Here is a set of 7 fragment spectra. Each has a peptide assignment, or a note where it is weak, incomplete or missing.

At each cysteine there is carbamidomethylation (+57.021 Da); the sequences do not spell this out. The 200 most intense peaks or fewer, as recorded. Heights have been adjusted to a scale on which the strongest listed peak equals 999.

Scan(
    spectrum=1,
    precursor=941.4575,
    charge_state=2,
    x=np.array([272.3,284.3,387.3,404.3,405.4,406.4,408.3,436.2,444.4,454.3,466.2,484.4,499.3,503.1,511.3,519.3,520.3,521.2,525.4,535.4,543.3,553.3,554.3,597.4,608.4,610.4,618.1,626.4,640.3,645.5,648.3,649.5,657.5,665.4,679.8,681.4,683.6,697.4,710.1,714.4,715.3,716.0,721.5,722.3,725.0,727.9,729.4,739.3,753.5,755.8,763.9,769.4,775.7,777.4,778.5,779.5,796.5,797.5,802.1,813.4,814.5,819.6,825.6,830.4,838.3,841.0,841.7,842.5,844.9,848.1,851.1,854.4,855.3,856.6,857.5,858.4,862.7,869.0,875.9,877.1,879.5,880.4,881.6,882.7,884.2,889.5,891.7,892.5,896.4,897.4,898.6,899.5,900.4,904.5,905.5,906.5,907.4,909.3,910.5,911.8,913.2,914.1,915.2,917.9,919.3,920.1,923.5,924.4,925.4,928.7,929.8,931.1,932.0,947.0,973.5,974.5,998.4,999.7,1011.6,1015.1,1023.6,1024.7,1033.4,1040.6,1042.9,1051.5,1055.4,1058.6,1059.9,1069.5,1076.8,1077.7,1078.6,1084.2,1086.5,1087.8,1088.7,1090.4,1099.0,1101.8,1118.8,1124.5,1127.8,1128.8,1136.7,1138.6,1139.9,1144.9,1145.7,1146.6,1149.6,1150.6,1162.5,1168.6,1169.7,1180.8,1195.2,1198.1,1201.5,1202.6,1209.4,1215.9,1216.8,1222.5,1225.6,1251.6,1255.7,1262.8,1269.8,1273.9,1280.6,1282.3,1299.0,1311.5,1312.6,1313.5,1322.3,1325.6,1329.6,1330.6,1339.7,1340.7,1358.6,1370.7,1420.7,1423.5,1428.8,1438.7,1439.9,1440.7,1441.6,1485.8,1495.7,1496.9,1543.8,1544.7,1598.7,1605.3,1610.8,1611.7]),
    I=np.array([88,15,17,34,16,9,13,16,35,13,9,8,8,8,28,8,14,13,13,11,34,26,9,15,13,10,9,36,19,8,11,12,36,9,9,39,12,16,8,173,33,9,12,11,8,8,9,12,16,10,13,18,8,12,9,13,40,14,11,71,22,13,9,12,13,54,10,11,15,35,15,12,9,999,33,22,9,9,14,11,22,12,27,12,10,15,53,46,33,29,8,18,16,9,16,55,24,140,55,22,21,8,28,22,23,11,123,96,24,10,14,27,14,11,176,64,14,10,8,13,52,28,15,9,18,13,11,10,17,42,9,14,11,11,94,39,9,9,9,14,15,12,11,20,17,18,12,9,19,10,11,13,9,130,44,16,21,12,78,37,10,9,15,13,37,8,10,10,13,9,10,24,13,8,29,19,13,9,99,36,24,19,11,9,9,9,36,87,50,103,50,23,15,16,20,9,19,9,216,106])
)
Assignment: VAPADVQDICVGNVGDPR - 99%
Interpreted peaks: 856.6 y_16++, 1610.8 b_16, 973.5 y_9, 714.4 y_7, 909.3 b_9, 1168.6 b_11, 1611.7 b_16 13C, 1329.6 y_12, 1086.5 y_10, 272.3 y_2, 1438.7 b_14, 1201.5 y_11, 813.4 y_8, 974.5 y_9 13C, 910.5 b_9 13C, 1439.9 b_14 13C, 1169.7 b_11 13C, 681.4 b_7, 1202.6 y_11 13C, 1225.6 b_12, 1428.8 y_13, 657.5 y_6, 1330.6 y_12 13C, 543.3 y_5, 715.3 y_7 13C, 1312.6 y_12-NH3, 553.3 b_6, 1339.7 b_13, 814.5 y_8 13C, 1340.7 b_13 13C, 1313.5 y_12-NH3 13C, 554.3 b_6 13C

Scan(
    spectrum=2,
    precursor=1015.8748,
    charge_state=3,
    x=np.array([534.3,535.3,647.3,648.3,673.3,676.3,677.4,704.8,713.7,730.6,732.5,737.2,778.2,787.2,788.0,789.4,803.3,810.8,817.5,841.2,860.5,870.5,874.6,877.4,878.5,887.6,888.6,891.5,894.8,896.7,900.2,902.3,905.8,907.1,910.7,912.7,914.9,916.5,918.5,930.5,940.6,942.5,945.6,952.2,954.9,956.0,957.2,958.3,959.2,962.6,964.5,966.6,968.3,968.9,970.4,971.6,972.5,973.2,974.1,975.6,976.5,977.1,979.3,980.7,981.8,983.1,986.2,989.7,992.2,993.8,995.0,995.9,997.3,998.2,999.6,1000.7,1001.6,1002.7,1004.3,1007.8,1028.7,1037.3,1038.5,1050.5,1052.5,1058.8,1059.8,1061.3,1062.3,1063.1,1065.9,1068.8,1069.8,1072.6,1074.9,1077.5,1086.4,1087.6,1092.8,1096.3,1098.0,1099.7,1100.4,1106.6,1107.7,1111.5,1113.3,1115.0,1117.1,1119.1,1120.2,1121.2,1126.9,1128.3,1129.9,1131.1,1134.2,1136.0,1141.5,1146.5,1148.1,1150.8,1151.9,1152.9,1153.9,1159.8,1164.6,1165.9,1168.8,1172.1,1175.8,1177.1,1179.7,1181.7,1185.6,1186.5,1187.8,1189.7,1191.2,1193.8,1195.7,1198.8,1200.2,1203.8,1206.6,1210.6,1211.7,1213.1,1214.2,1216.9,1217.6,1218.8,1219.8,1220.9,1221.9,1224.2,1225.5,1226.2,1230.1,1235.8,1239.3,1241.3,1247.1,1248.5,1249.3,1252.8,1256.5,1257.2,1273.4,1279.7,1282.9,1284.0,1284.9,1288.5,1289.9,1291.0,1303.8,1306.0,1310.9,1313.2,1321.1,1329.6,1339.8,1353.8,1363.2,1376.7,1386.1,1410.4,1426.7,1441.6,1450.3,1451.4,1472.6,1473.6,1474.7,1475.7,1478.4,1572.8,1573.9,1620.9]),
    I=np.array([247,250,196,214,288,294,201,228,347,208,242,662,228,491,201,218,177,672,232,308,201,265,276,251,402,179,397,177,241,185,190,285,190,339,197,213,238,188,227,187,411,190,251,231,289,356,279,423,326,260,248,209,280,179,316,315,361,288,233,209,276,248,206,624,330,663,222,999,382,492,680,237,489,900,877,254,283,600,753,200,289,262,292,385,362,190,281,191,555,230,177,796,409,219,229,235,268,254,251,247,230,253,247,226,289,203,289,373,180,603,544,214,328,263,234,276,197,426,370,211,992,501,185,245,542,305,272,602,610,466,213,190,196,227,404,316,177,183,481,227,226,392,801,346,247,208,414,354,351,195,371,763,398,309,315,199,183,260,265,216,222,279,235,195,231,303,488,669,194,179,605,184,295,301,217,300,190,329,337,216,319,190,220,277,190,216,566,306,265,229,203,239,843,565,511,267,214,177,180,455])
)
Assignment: KVSLELGGN(+0.98)APFIVFPSADVDAAVLGAMGAK - 60%; something unlisted - 40%
Interpreted peaks: 1472.6 y_16, 1200.2 b_24++, 810.8 y_17++, 737.2 y_16++, 1473.6 y_16 13C, 1150.8 b_23++, 888.6 y_10, 1115.0 b_22++, 1217.6 y_13, 972.5 b_19++, 970.4 b_10, 1288.5 y_14, 1038.5 y_21++, 1426.7 b_14, 534.3 y_6, 817.5 y_9, 1450.3 b_30++ or y_30-H2O++, 647.3 y_7, 916.5 y_19++

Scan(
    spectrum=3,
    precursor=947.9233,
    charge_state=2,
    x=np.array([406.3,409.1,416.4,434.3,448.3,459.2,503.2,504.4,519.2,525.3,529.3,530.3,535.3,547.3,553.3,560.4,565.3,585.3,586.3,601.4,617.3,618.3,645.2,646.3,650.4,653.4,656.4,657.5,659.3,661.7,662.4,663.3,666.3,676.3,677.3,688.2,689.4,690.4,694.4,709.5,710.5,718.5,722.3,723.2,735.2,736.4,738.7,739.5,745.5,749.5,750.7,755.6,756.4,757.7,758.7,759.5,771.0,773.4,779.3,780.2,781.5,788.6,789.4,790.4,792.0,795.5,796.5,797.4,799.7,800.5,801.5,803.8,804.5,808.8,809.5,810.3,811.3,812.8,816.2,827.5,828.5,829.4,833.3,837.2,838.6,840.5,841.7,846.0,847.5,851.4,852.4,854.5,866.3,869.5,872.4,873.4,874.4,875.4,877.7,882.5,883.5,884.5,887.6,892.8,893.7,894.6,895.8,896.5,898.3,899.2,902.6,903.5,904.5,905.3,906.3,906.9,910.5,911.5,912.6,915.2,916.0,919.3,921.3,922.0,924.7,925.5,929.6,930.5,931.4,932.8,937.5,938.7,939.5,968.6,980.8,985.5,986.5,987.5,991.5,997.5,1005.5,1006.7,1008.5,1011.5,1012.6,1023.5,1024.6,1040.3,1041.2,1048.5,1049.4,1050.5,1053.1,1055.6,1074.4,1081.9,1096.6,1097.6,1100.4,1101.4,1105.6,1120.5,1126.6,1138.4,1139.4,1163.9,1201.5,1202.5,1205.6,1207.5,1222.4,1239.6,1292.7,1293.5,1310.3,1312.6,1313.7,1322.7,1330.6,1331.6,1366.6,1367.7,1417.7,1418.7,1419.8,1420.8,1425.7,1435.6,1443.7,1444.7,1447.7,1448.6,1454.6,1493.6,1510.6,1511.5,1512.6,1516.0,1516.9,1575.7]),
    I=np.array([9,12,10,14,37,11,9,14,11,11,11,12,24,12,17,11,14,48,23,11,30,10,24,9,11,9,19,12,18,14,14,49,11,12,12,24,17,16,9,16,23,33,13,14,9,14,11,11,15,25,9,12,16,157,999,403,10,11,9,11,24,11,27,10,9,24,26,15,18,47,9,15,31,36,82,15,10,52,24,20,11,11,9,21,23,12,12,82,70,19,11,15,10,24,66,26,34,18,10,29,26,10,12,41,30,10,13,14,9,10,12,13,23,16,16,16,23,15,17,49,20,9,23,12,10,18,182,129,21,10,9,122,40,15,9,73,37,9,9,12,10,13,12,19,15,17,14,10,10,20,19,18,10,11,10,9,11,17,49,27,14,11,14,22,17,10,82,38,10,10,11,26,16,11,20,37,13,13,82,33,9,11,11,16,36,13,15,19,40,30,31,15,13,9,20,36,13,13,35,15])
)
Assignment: SNSYLETDIDTAHKN(+0.98)GE - 98%
Interpreted peaks: 938.7 precursor-H2O++, 846.0 b_15++, 1330.6 y_12, 1201.5 y_11, 985.5 y_9, 847.5 y_15++, 872.4 y_8, 1100.4 y_10, 585.3 y_5, 1443.7 y_13, 1202.5 y_11 13C, 1312.6 y_12-H2O, 448.3 y_4, 986.5 y_9 13C, 1331.6 y_12 13C, 1447.7 b_13, 1444.7 y_13 13C, 1101.4 y_10 13C, 873.4 y_8 13C, 1239.6 b_11, 910.5 b_8, 586.3 y_5 13C, 904.5 y_16++, 1138.4 b_10, 1139.4 b_10 13C, 1448.6 b_13 13C, 911.5 b_8 13C, 1313.7 y_12-H2O 13C

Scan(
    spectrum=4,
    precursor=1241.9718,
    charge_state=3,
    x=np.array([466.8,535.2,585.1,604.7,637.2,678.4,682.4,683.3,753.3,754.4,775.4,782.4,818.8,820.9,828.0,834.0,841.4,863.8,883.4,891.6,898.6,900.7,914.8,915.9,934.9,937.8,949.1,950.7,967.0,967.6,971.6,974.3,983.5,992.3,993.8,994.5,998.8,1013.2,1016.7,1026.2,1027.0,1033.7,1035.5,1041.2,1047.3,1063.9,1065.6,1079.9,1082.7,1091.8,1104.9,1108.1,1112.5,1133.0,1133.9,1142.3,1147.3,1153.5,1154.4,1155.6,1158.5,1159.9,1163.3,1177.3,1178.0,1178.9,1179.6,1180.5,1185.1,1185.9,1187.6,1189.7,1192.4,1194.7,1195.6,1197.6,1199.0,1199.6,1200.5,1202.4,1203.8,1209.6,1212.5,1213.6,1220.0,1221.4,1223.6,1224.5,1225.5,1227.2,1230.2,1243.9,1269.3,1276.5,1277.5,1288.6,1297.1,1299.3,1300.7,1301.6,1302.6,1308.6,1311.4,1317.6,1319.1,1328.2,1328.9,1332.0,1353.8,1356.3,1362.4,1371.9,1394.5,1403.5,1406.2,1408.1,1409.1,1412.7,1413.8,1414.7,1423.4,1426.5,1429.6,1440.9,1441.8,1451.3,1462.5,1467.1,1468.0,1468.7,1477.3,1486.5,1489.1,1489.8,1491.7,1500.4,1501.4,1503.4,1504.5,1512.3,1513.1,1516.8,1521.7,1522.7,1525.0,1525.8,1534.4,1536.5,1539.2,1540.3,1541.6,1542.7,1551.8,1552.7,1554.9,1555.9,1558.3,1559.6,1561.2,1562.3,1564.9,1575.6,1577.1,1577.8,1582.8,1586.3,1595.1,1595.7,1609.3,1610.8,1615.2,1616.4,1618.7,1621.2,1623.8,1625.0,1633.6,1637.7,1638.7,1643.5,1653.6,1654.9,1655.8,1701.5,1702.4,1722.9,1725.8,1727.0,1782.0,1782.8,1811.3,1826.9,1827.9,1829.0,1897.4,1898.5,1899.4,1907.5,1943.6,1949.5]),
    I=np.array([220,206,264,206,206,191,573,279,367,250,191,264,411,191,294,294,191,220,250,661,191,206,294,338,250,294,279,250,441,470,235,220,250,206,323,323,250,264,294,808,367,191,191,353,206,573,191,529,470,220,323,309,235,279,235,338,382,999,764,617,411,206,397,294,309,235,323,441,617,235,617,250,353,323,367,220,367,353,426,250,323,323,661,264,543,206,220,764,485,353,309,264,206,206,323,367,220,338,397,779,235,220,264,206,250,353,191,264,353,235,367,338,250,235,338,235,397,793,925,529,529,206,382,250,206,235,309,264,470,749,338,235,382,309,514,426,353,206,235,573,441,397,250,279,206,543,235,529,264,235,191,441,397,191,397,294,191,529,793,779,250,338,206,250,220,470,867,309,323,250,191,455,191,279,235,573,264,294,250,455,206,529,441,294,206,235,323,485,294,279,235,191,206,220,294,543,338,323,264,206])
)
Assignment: MNLVQAINNTLDLTLATDPTAVLFGEDVAFGGVFR picked at isotope +1 - 55%; MN(+0.98)LVQAINNTLDLTLATDPTAVLFGEDVAFGGVFR - 15%; MNLVQ(+0.98)AINNTLDLTLATDPTAVLFGEDVAFGGVFR - 5%; MNLVQAINN(+0.98)TLDLTLATDPTAVLFGEDVAFGGVFR - 5%; something unlisted - 20%
Interpreted peaks (top candidate): 1153.5 y_11, 1413.8 y_13, 1595.1 b_30++, 1154.4 y_11 13C, 891.6 y_17++, 1212.5 b_23++ or b_11, 682.4 y_6, 1414.7 y_13 13C, 1654.9 b_15, 967.6 y_9, 1655.8 b_15 13C, 1300.7 y_12, 753.3 y_7, 1199.0 y_23++, 1142.3 y_22++, 1477.3 y_28++, 1725.8 b_16, 1701.5 b_33++, 1782.0 y_17, 683.3 y_6 13C, 949.1 y_18++, 1782.8 y_17 13C, 1633.6 y_31++, 1440.9 b_13, 971.6 b_18++, 1091.8 y_21++, 535.2 y_5, 1441.8 b_13 13C, 1827.9 b_17 13C, 1826.9 b_17

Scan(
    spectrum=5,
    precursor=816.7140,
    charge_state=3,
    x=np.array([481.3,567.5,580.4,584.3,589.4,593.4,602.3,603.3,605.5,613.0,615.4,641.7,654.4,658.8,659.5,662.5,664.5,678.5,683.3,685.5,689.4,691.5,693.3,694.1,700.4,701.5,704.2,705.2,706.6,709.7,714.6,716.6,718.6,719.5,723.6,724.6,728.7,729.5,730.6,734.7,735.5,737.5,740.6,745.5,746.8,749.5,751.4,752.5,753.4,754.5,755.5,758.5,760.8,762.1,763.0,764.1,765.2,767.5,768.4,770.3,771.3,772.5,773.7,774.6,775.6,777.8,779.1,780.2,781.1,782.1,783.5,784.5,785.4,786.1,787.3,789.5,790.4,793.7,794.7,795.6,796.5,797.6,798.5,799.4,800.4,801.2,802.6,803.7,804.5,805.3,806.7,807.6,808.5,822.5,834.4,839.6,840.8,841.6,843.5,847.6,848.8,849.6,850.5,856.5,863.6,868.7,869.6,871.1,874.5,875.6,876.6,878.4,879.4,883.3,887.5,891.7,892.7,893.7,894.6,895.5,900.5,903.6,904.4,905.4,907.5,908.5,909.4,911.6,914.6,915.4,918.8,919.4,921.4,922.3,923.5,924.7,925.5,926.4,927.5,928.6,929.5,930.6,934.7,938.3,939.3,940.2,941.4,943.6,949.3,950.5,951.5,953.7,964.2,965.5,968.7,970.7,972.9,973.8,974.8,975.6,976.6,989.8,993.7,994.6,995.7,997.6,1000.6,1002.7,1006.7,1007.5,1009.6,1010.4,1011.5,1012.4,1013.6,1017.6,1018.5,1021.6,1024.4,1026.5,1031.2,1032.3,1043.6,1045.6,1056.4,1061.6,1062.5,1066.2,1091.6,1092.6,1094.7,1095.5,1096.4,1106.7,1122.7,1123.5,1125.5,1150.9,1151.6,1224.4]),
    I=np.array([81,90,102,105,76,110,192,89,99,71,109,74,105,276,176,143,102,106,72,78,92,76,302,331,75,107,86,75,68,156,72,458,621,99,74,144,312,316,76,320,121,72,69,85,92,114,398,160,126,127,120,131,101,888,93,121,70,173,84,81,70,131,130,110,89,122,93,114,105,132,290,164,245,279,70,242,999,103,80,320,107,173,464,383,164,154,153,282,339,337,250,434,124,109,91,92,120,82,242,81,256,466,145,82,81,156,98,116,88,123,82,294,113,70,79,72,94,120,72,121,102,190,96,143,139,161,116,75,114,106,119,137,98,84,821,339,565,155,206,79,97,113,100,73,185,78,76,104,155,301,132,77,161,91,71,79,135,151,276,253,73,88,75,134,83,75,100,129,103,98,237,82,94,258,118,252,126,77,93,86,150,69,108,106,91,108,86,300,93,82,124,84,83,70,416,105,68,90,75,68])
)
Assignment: SATDQVCYSPECVQASAYILGK picked at isotope +1 - 90%
Interpreted peaks: 762.1 y_14++, 923.5 y_16++, 718.6 y_13++, 925.5 b_8, 1122.7 b_20++, 751.4 y_7, 950.5 y_9, 1066.2 b_19++, 1012.4 b_9, 843.5 y_15++, 602.3 b_6, 752.5 y_7 13C, 926.4 b_8 13C, 951.5 y_9 13C, 1094.7 y_19++, 1013.6 b_9 13C, 593.4 y_5, 822.5 y_8, 664.5 y_6, 605.5 y_11++, 603.3 b_6 13C

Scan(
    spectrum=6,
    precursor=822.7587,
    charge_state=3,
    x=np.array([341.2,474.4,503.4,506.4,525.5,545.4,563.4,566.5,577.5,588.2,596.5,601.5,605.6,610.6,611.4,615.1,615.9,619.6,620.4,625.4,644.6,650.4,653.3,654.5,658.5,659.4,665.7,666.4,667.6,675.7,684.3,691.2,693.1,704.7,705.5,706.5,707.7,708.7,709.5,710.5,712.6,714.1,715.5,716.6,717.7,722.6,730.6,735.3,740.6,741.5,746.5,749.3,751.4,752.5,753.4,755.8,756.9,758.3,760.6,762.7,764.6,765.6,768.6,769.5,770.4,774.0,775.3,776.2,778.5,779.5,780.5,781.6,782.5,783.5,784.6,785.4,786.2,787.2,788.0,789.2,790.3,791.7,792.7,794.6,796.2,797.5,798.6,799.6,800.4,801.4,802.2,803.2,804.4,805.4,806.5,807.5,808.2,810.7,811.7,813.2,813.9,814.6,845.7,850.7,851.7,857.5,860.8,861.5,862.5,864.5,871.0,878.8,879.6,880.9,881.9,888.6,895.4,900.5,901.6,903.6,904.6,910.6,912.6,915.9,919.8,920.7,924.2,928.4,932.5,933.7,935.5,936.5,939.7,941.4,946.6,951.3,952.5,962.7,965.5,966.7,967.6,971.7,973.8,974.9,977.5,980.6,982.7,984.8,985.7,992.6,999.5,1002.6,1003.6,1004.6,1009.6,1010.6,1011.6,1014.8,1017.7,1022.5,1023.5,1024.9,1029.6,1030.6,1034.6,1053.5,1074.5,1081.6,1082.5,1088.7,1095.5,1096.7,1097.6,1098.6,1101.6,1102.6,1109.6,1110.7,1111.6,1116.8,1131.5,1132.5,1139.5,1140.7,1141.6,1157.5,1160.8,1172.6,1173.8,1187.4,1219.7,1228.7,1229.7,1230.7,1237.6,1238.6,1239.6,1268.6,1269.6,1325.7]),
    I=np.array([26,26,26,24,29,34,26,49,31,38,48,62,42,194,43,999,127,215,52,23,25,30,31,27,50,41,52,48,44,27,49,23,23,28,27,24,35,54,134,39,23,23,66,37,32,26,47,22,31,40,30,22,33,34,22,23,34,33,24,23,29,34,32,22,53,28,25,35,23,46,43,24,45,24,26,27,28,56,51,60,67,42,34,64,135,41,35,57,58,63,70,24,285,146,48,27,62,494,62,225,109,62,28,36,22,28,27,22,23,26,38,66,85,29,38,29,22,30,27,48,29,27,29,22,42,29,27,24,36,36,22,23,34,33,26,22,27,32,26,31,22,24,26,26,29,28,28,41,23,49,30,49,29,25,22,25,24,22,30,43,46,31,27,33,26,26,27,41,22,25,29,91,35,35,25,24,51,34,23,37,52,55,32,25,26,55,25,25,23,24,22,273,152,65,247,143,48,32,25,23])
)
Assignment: GGRPDLLPEN(+0.98)STPPPTFAEAIASK - 40%; GGRPDLLPENSTPPPTFAEAIASK picked at isotope +1 - 40%; something unlisted - 20%
The 1 Da shift has two readings: isotope or deamidation.
Interpreted peaks (top candidate): 615.1 y_12++, 1228.7 y_12, 619.6 b_12++, 1229.7 y_12 13C, 709.5 b_7, 879.6 y_17++, 710.5 b_7 13C

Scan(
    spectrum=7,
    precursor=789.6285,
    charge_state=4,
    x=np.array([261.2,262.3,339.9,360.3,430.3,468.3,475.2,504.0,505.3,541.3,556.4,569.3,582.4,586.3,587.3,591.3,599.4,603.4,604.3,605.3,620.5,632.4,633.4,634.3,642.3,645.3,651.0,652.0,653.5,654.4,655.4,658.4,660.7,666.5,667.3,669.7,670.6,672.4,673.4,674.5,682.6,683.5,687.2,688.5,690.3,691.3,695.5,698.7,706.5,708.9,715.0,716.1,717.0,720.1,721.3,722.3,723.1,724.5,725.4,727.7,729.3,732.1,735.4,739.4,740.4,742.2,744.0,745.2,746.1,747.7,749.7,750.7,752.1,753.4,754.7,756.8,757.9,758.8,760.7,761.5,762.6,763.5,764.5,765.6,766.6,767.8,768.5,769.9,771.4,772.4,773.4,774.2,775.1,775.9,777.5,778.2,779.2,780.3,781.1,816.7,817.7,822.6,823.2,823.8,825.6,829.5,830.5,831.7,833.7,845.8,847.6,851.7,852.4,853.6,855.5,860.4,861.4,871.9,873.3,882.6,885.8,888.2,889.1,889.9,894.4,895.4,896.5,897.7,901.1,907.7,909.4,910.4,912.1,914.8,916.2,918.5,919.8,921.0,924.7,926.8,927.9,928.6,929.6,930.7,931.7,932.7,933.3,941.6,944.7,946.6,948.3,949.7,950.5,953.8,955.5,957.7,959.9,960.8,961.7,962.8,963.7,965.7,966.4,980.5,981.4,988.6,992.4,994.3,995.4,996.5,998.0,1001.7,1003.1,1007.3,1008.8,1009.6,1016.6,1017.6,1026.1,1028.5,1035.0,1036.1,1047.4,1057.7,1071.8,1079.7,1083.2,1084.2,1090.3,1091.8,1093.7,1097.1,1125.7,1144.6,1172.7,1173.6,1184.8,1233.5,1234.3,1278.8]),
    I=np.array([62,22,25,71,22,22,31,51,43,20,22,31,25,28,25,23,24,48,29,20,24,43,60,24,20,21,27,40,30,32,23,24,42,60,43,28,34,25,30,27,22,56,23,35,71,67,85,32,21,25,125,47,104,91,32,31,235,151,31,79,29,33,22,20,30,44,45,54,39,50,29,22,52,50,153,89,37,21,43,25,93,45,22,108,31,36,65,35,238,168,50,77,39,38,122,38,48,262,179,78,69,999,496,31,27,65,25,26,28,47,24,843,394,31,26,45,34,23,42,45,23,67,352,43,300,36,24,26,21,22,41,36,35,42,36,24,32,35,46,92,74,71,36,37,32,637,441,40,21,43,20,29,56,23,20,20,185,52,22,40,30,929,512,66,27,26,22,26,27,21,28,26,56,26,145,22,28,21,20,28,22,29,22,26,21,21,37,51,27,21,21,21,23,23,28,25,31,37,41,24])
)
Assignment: MEVDQSPPEAGDNKVEKPSQGALDQTVER picked at isotope +1 - 35%; MEVDQSPPEAGDNKVEKPSQ(+0.98)GALDQTVER - 30%; MEVDQSPPEAGDN(+0.98)KVEKPSQGALDQTVER - 15%; MEVDQSPPEAGDNKVEKPSQGALDQ(+0.98)TVER - 5%; something unlisted - 15%
Interpreted peaks (top candidate): 822.6 y_23+++, 965.7 y_27+++, 851.7 y_24+++, 932.7 y_26+++, 894.4 y_25+++, 723.1 b_20+++, 1008.8 y_28+++, 715.0 y_20+++ or y_13++, 690.3 b_6, 860.4 y_7, 632.4 y_5, 475.2 b_4

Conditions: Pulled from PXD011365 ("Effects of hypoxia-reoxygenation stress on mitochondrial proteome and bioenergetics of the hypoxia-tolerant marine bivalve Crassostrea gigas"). The sample derives from Magallana gigas. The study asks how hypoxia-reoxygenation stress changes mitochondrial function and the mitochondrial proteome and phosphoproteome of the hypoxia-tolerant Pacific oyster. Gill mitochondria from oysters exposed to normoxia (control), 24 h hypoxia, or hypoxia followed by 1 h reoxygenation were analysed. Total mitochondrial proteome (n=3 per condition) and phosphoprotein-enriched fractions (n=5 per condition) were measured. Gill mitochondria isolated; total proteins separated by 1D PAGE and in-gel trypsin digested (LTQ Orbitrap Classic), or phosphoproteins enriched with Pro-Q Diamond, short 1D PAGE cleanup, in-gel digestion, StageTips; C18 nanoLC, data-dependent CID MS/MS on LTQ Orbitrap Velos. Proteins were proteolysed with trypsin. Expect fragment mass errors of up to 0.5 m/z.